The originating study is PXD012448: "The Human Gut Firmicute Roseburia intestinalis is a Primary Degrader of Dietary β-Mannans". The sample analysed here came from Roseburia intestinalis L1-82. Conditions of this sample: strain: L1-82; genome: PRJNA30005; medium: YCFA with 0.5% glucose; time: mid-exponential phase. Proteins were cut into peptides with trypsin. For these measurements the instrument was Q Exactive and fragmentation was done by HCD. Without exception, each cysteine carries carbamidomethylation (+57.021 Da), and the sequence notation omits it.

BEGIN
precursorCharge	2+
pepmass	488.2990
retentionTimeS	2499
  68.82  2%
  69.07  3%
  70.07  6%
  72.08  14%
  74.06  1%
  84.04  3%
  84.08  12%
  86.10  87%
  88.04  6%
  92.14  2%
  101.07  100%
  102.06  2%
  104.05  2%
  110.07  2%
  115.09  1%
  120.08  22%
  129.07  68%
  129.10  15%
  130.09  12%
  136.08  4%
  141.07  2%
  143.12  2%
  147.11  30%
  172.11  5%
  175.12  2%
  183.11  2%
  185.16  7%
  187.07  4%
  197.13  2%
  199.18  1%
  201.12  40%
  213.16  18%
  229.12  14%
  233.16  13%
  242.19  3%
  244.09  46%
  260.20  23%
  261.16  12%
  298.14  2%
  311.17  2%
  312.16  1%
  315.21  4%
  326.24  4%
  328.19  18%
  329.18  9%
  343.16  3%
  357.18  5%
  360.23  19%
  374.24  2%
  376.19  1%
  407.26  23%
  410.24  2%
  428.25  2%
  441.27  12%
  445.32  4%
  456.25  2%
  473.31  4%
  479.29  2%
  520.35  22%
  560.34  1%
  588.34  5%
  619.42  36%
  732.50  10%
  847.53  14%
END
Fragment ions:
y1 147.11
y2 260.20
y3 407.26
y4 520.35
y5 619.42
y6 732.50
y7 847.53
b2 129.07
b3 244.09
b4 357.18
b5 456.25
y1-H2O 129.10
y1-NH3 130.09
y2-H2O 242.19
a2 101.07
a4 329.18
a5 428.25
prec-H2O++ 479.29
internal IV-CO 185.16
internal AD 187.07
internal DI-CO 201.12
internal IV 213.16
internal DI 229.12
internal LF-CO 233.16
internal LF 261.16
internal IVL 326.24
internal DIV 328.19
internal VLF 360.23
internal LFI 374.24
internal DIVL 441.27
internal IVLF 473.31
Imm-V 72.08
Imm-K-NH3 84.08
Imm-L/I 86.10
Imm-D 88.04
Imm-F 120.08
Peptide: GADIVLFIK [confident]
Mods: none; Elemental formula: C47H78N10O12; Error: +3.5 ppm; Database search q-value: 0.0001; Protein match: Glutamine--fructose-6-phosphate aminotransferase [isomerizing] (glmS, C7G6I4); Protein's organism: Roseburia intestinalis; Stretches of unproven order: G1-A2